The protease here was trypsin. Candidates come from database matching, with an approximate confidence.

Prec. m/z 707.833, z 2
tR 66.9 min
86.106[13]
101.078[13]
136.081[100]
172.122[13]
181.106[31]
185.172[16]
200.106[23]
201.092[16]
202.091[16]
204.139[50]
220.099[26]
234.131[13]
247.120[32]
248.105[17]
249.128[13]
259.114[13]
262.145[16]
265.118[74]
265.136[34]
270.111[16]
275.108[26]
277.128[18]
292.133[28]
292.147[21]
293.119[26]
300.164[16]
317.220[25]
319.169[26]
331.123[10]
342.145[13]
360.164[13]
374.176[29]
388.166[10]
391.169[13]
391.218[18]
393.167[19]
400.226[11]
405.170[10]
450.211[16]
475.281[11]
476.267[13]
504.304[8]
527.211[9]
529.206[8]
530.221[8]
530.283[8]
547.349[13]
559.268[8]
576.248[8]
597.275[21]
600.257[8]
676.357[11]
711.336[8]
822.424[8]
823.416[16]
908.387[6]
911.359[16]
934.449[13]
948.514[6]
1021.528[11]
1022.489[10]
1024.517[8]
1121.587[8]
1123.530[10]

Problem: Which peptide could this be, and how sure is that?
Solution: YQVIAENFMGDK, probability 99%

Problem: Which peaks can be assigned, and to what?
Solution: y2 262.145; y3 319.169; y4 450.211; y5 597.275; y6 711.336; y8 911.359; y9 1024.517; y10 1123.530; b2 292.133; b3 391.218; b4 504.304; b2-NH3 275.108; b3-NH3 374.176; a1 136.081

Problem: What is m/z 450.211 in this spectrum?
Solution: At m/z 450.211 the ion is y4, which denotes the last 4 residues (MGDK), charge 1+.

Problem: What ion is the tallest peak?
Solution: The peak at m/z 136.081 is the ion a1, which here means the first residue (Y), charge 1+, minus CO.

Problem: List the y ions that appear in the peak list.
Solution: y2, y3, y4, y5, y6, y8, y9 and y10.

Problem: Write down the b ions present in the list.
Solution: b2, b3 and b4.